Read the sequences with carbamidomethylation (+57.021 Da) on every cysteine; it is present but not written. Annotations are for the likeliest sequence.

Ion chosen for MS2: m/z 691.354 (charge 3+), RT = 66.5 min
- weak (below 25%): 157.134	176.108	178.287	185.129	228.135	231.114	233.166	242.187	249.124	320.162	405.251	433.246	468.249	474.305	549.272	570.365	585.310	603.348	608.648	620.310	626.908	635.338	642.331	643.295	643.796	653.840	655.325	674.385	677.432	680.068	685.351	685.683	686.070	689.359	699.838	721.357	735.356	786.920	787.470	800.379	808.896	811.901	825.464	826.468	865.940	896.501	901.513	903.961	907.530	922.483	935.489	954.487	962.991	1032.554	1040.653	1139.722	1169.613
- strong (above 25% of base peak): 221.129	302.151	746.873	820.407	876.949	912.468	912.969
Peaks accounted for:
474.305: y4
603.348: y5 +E
674.385: y6 +A
787.470: y7 +I
901.513: y8 +N
1032.554: y9 +M
1169.613: y10 +H
585.310: y10^2
653.840: y11^2 +H
689.359: y12^2 +A
746.873: y13^2 +D
820.407: y14^2 +F
876.949: y15^2 +L
912.468: y16^2 +A
608.648: y16^3
962.991: y17^2 +T
642.331: y17^3
249.124: b2 +FT
320.162: b3 +A
433.246: b4 +L
643.295: b11^2
699.838: b12^2 +I
735.356: b13^2 +A
811.901: y14-NH3^2
903.961: y16-NH3^2
954.487: y17-NH3^2
231.114: b2-H2O
302.151: b3-H2O
221.129: a2
405.251: a4
685.351: precursor-H2O^3
685.683: precursor-NH3^3
157.134: AL-CO internal
185.129: AL internal
228.135: NI internal
643.796: b11^2+i
912.969: y16^2+i
Hits:
1. FTALFDAHHMNIAELVSR (secure)
Formula: C93H142N26O26S
Intensity explained: 78%
Source protein: Glycine cleavage system transcriptional repressor (gcvR, P0A9I3)
Location: 112-129
Observed mass: 2071.040 Da
Order taken from the database: L15-R18

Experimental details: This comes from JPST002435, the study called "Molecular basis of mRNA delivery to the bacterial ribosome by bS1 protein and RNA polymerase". The sample was sourced from Escherichia coli. Recorded for this sample: fraction: peptide SEC fraction 8. The sample was digested using trypsin. Data were collected with HCD fragmentation on Orbitrap Fusion Lumos.